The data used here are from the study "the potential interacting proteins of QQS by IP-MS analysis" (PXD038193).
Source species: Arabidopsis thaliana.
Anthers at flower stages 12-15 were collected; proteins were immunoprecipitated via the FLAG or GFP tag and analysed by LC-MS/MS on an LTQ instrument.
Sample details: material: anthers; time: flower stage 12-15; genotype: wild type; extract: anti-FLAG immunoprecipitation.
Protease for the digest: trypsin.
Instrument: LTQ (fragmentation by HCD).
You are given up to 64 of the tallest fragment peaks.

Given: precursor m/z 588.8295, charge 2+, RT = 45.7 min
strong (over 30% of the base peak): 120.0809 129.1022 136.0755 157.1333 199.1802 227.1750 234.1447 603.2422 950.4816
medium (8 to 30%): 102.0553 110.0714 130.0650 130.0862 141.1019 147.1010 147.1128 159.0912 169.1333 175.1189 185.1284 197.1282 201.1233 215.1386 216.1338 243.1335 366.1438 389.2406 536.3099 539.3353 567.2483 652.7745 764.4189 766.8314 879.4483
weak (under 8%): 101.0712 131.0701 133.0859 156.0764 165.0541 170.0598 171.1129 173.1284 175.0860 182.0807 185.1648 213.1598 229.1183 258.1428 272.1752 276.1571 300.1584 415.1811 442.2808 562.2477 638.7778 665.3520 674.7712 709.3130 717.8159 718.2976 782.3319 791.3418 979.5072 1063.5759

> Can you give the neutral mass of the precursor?
M = (m/z − 1.00728) × 2 = 1175.644 Da.

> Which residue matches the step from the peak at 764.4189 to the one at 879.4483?
Gap 115.0294: aspartate (D), residue mass 115.0269.

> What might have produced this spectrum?
LLADVEFLEK
Match confidence: 0.99

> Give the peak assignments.
ion	m/z
imm. E	102.0553
imm. F	120.0809
y1-H2O	129.1022
y1-NH3	130.0862
y1	147.1128
a2	199.1802
b2	227.1750
y2-H2O	258.1428
y2	276.1571
int(LAD)	300.1584
y3	389.2406
int(ADVE)	415.1811
y4	536.3099
y5	665.3520
y6	764.4189
y7	879.4483
y8	950.4816
y9	1063.5759

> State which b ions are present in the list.
b2.

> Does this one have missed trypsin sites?
The peptide contains none.